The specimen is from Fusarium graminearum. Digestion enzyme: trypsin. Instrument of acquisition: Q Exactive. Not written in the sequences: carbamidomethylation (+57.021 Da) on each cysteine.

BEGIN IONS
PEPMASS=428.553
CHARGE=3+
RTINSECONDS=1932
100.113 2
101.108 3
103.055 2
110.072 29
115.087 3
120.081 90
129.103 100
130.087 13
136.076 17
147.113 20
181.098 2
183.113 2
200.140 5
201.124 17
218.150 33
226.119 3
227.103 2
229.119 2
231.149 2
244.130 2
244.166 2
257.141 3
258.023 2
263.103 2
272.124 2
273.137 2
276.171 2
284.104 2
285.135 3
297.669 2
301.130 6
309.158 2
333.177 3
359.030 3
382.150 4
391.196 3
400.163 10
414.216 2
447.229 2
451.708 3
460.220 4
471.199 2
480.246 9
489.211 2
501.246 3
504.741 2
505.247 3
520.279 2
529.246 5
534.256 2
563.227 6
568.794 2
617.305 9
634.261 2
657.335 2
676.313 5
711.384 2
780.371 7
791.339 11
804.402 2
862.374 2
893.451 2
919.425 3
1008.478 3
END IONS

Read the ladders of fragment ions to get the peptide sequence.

The precursor ion (m/z 428.553, charge 3+) has a neutral mass of 1282.637 Da.

y ladder (C-terminus first), start = water + proton (19.018):
y1 147.113: +128.095 = K
y2 218.150: +71.037 = A
y3 333.177: +115.027 = D
y4 480.246: +147.069 = F
y5 617.305: +137.059 = H
y6 780.371: +163.066 = Y
y7 893.451: +113.080 = L/I
y8 1008.478: +115.027 = D
How far from the last y ion to MH+? 275.17 = possibly F + K

b ladder (N-terminus first), start = proton (1.007):
b2 276.171: +275.164 = possibly F + K
b3 391.196: +115.025 = D
b ion 804.402: +413.206 = residues not identified by this step

The steps fix [gap 275.164]DLYHFDAK, where a mass stands for residues that they leave open. Mass does not tell L from I, so L stands for either.

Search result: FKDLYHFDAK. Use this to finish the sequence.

275.164 = FK (calculated 275.163)
Peptide mass: 1282.635 Da (calculated).

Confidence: confident, 99%
Fragment assignments:
101.108 immonium K
110.072 immonium H
120.081 immonium F
129.103 y1-H2O+
130.087 y1-NH3+
136.076 immonium Y
147.113 y1+
200.140 y2-H2O+
201.124 y2-NH3+
218.150 y2+
229.119 int(DL)
244.130 b4-NH3++
257.141 int(HF-CO)
263.103 int(FD)
273.137 int(YH-CO)
276.171 b2+
285.135 int(HF)
301.130 int(YH)
309.158 y5++
333.177 y3+
391.196 b3+
400.163 int(HFD)
414.216 int(LYH)
447.229 y7++
471.199 int(HFDA)
480.246 y4+
504.741 y8++
505.247 y8++ isotope
520.279 int(KDLY)
563.227 int(YHFD)
568.794 y9++
617.305 y5+
780.371 y6+
804.402 b6+
893.451 y7+
1008.478 y8+